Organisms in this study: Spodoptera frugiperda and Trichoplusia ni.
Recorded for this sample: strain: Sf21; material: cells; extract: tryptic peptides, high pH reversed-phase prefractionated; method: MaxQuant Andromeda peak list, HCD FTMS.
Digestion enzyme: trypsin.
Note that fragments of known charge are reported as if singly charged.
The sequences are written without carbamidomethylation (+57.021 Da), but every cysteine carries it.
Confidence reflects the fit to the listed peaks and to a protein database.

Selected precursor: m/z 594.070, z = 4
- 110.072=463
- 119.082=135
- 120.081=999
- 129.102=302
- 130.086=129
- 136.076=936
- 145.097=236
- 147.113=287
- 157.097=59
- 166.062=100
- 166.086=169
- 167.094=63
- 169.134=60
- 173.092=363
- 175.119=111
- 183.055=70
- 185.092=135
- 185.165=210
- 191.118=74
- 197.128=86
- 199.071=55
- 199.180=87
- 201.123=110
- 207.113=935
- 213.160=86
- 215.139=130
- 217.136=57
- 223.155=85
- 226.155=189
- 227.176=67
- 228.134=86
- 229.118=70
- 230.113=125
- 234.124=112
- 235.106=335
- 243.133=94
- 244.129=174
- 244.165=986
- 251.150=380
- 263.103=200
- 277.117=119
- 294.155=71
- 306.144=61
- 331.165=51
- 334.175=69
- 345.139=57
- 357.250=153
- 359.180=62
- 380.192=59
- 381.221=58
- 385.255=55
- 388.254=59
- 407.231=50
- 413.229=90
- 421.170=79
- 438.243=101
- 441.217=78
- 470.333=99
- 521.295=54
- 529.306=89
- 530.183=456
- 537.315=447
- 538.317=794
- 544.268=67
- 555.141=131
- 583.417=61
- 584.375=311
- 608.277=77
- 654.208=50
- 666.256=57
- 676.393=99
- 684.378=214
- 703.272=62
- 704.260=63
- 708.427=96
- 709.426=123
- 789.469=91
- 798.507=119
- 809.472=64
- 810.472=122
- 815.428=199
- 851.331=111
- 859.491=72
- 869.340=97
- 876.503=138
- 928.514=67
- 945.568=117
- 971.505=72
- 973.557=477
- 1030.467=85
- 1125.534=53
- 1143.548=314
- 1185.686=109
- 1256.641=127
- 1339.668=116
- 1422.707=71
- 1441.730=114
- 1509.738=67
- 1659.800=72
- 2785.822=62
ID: LHENNIIHGDLTTSNMLLIPK - secure, 99%
Chemical formula: C104H173N29O32S
Calculated mass: 2372.2522 Da
Share of listed intensity explained: 24%
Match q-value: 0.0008
Annotated peaks:
- y1 +K, 147.11
- y2 +P, 244.17
- y3 +I, 357.25
- y4 +L, 470.33
- y5 +L, 583.42
- b2 +LH, 251.15
- b3 +E, 380.19
- b5 +NN, 608.28
- b8 +IIH, 971.51
- b10 +GD, 1143.55
- b11 +L, 1256.64
- b15, 1659.80
- y1-18, 129.10
- y1-17, 130.09
- y2-18, 226.16
- b10-18, 1125.53
- b12-18, 1339.67
- a2, 223.16
- imm(H), 110.07